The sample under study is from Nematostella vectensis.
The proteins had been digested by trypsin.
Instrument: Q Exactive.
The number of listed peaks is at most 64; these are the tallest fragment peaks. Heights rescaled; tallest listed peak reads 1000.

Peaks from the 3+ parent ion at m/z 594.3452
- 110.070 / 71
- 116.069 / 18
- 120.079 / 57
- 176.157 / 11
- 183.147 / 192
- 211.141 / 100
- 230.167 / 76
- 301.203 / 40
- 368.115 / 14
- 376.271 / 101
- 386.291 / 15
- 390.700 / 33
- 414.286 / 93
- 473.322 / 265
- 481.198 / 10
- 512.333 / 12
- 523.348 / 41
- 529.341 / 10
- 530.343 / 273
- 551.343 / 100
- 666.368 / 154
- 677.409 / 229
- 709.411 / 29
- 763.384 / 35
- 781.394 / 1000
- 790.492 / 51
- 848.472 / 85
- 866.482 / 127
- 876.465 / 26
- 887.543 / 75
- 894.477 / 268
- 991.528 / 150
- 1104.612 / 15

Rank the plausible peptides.
#1 (tmt)-ALHDDLPLFGPK(tmt) - 99%

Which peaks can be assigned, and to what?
{"imm. H": 110.070, "imm. F": 120.079, "int LP-CO": 183.147, "int LP": 211.141, "tag ion": 230.167, "b1": 301.203, "int HDD": 368.115, "y1": 376.271, "a2": 386.291, "b2": 414.286, "y2": 473.322, "int LHDD": 481.198, "y3-H2O": 512.333, "a3": 523.348, "y3": 530.343, "b3": 551.343, "b4": 666.368, "y4": 677.409, "b5-H2O": 763.384, "b5": 781.394, "y5": 790.492, "a6": 866.482, "b6-H2O": 876.465, "y6": 887.543, "b6": 894.477, "b7": 991.528, "b8": 1104.612}

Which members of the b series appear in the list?
b1, b2, b3, b4, b5, b6, b7 and b8.